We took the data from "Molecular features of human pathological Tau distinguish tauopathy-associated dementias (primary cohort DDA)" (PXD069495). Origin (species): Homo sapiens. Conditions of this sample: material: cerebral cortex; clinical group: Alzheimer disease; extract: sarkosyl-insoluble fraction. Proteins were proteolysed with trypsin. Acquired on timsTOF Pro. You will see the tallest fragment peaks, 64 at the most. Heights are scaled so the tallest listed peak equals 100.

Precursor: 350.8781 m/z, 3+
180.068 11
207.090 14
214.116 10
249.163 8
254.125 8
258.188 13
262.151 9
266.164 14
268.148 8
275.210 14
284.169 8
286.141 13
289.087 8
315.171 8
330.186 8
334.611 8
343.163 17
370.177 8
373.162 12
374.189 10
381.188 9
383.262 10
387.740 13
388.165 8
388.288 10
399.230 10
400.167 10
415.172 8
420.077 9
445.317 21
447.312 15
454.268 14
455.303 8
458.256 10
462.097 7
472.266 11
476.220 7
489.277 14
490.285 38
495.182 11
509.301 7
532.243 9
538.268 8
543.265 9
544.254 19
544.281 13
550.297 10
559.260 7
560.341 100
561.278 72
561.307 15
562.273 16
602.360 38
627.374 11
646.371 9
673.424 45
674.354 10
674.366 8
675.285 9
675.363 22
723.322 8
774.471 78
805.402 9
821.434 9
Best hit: IYTIDGLKK (near certain, 99%)
Modifications: none
Molecular formula: C49H83N11O14
Theoretical neutral mass: 1049.6121 Da
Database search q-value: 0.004
Taxon: Homo sapiens
Observed mass: 1049.612 Da
Specificity: one end was not made by the enzyme
Stretches of unproven order: I1-Y2
Peak assignments: 275.210 is y2 +KK, 388.288 is y3 +L, 445.317 is y4 +G, 560.341 is y5 +D, 673.424 is y6 +I, 774.471 is y7 +T, 387.740 is y7++, 249.163 is a2, 286.141 is internal IDG